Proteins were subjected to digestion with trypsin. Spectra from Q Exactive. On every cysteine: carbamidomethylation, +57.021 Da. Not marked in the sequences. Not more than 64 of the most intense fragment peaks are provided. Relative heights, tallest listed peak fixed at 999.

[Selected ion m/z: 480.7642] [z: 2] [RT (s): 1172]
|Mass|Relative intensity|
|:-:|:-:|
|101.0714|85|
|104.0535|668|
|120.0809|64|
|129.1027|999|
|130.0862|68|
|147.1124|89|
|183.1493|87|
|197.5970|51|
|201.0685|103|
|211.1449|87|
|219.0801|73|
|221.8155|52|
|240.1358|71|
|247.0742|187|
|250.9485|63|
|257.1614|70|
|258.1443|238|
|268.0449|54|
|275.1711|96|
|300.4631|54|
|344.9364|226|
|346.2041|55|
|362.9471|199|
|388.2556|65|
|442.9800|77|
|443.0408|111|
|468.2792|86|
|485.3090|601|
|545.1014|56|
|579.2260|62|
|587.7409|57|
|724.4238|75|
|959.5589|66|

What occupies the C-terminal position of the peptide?
That is lysine (K).

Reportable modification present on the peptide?
None.

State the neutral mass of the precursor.
Applying (m/z − 1.00728) × 2 yields 959.514 Da.

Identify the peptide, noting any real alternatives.
* MDTKPLQK (secure, 99%)

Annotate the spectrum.
147.1124: y1, 275.1711: y2, 388.2556: y3, 485.3090: y4, 247.0742: b2, 129.1027: y1-18, 130.0862: y1-17, 257.1614: y2-18, 258.1443: y2-17, 468.2792: y4-17, 219.0801: a2, 183.1493: internal PL-28, 211.1449: internal PL, 101.0714: Q immonium, 104.0535: M immonium

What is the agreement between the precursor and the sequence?
Calculated m/z: 480.7628; error: +3.0 ppm.

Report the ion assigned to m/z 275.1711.
m/z 275.1711 is labelled y2, which refers to the last 2 residues (QK), charge 1+.